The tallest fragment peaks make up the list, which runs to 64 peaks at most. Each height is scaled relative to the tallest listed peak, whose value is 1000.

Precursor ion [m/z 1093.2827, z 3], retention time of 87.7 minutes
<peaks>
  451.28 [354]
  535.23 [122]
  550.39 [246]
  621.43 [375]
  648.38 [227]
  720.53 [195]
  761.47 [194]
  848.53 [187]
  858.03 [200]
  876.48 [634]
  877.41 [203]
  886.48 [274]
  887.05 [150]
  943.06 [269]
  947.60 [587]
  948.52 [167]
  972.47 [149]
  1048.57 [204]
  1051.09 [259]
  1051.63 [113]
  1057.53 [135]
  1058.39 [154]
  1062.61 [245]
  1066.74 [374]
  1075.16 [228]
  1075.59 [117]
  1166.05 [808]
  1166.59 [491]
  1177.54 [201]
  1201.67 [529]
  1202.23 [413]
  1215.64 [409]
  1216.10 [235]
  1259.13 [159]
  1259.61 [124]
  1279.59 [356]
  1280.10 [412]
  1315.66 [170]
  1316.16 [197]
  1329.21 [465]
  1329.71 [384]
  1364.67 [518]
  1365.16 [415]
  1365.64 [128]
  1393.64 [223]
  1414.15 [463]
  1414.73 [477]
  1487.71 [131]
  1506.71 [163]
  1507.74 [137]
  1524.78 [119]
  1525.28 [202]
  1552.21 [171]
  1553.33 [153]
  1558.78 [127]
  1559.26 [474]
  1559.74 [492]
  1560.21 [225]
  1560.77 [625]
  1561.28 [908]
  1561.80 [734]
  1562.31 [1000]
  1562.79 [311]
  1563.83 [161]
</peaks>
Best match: (tmtpro)-TEIIDATESELGGYK(tmtpro)DVQVAVK(tmtpro)
Estimated confidence: 0.99
Chemical formula: C127[13C]21H244N28[15N]6O47; Calculated mass: 3276.8275 Da; Bonds covered: 16 of 21; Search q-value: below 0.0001; Observed mass: 3276.826 Da; Order taken from the database: T1-E2, A6-T7, S9-E10, G13-K15
Labelled peaks: 1166.05 = b16²⁺ or y16²⁺, 876.48 = b5, 947.60 = y6, 1201.67 = y17²⁺, 1364.67 = b20²⁺, 1414.73 = b21²⁺, 1329.21 = b19²⁺, 1280.10 = b18²⁺, 1215.64 = b17²⁺, 621.43 = y3, 451.28 = y1, 886.48 = y11²⁺, 943.06 = y12²⁺, 1051.09 = y14²⁺, 550.39 = y2, 1062.61 = y7, 648.38 = b3, 1393.64 = b10, 1048.57 = b7, 877.41 = b5 M+1, 1177.54 = b8, 858.03 = y10²⁺, 1316.16 = y19²⁺, 720.53 = y4, 761.47 = b4, 848.53 = y5, 948.52 = y6 M+1, 1506.71 = b11, 1259.13 = y18²⁺, 1507.74 = b11 M+1, 535.23 = b2

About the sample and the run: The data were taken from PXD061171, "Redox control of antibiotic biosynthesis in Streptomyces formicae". Sample from Streptomyces formicae. Conditions of this sample: material: whole-cell biomass; medium: SFM agar; time: 5 days growth. Protease: trypsin. MS2 spectra: CID, acquired on Orbitrap Eclipse. Fragment m/z values are accurate only to about 0.5.